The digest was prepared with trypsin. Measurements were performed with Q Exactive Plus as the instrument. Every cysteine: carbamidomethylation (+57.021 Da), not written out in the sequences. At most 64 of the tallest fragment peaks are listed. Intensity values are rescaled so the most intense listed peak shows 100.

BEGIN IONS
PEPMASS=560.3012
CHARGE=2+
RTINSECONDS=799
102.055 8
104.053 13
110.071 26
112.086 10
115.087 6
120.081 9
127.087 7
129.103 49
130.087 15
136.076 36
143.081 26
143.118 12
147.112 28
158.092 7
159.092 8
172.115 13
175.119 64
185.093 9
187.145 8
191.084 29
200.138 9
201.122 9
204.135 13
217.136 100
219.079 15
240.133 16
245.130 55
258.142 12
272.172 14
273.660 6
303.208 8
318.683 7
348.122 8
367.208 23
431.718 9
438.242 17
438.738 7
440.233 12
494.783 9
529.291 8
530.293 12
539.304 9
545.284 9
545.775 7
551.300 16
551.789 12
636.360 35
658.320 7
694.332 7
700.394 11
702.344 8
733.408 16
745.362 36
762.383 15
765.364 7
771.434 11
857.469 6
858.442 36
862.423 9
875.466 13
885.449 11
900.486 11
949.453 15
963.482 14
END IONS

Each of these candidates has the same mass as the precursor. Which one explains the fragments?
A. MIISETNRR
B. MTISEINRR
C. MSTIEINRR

Best fit: A
The number of matched b and y ions is 7 for A, 2 for B and 3 for C.

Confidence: very strong, 98%
Fragment annotation:
* 102.055 = imm E
* 104.053 = imm M
* 112.086 = imm R-NH3
* 158.092 = y1-NH3
* 175.119 = y1
* 217.136 = a2
* 245.130 = b2
* 273.660 = y4(2+)
* 438.242 = y7(2+)
* 494.783 = y8(2+)
* 529.291 = y4-NH3
* 551.300 = precursor-H2O(2+)
* 551.789 = precursor-NH3(2+)
* 658.320 = y5-NH3
* 745.362 = y6-NH3
* 762.383 = y6
* 857.469 = y7-H2O
* 858.442 = y7-NH3
* 875.466 = y7